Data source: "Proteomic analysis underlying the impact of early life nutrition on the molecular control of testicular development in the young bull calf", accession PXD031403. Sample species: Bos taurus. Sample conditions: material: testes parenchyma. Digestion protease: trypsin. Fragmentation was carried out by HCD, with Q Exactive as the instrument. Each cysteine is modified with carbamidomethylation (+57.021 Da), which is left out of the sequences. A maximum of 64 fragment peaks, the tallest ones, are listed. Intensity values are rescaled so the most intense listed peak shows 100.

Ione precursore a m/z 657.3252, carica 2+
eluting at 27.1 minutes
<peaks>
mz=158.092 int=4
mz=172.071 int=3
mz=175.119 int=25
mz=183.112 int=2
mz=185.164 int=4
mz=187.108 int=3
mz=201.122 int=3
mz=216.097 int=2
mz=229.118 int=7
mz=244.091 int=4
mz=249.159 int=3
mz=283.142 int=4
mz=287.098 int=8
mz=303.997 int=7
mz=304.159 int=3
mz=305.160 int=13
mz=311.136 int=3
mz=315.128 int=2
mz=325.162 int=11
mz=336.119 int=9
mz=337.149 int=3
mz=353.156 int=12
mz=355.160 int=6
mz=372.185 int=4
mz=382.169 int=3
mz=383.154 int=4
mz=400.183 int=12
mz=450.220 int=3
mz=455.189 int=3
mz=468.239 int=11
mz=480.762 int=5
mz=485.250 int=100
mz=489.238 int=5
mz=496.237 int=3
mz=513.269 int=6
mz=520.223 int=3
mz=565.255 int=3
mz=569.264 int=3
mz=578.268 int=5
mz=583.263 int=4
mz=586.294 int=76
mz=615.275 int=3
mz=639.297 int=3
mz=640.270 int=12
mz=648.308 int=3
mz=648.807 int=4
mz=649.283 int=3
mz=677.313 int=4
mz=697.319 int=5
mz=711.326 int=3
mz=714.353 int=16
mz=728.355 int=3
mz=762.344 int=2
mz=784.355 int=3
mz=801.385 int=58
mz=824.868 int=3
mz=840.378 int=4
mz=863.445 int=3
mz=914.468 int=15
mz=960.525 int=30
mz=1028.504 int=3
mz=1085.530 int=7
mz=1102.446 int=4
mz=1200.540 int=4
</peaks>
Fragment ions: 175.119 [y1] | 304.159 [y2] | 489.238 [y4] | 586.294 [y5] | 714.353 [y6] | 801.385 [y7] | 914.468 [y8] | 1028.504 [y9] | 1085.530 [y10] | 229.118 [b2] | 400.183 [b4] | 513.269 [b5] | 728.355 [b7] | 158.092 [y1-NH3] | 569.264 [y5-NH3] | 697.319 [y6-NH3] | 784.355 [y7-NH3] | 382.169 [b4-H2O] | 383.154 [b4-NH3] | 496.237 [b5-NH3] | 711.326 [b7-NH3] | 201.122 [a2] | 372.185 [a4] | 648.807 [precursor-NH3++] | 172.071 [internal-GN] | 216.097 [internal-SQ] | 283.142 [internal-QPG] | 287.098 [internal-DGN] | 315.128 [internal-GQE]
Assignment: LDGNLSQPGQER - confident
Molecular formula: C53H88N18O21
Precursor mass error: -1.0 ppm
Cleavages seen: 9 of 11
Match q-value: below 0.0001
Measured neutral mass: 1312.636 Da
Order not fixed by the main ion series: L1-D2, G9-Q10